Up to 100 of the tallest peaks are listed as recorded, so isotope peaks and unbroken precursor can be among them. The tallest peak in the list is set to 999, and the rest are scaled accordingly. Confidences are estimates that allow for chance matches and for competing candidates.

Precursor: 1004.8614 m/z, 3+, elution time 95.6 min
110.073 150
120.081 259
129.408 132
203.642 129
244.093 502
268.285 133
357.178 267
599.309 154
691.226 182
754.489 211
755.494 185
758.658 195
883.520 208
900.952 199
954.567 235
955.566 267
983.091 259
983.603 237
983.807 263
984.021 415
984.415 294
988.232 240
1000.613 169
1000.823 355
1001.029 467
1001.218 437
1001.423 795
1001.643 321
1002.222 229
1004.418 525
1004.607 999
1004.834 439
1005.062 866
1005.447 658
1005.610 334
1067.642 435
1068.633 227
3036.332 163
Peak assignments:
m/z 244.09: b_2
m/z 357.18: b_3
m/z 599.31: b_5
m/z 754.49: y_7
m/z 755.49: y_7 isotope
m/z 883.52: y_8
m/z 954.57: y_9
m/z 955.57: y_9 isotope
m/z 1067.64: y_10
Matches: {"DQIIEMAC(+57.02)LITDSDLNILAEGPNLIIK": 0.90}
PTMs: carbamidomethylation on C8 | Formula: C131H222N32O44S2 | Calculated mass: 3011.5559 Da | Error: +2.1 ppm | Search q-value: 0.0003 | Stretches of unproven order: D1-Q2, I4-E5, M6-I17, G21-K27

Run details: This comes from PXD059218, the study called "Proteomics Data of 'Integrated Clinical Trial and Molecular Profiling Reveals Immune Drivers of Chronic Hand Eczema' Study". The sample derives from Homo sapiens. Sample conditions: material: skin. Protein digestion was performed with trypsin. Which instrument and fragmentation? Orbitrap Exploris 480 and HCD.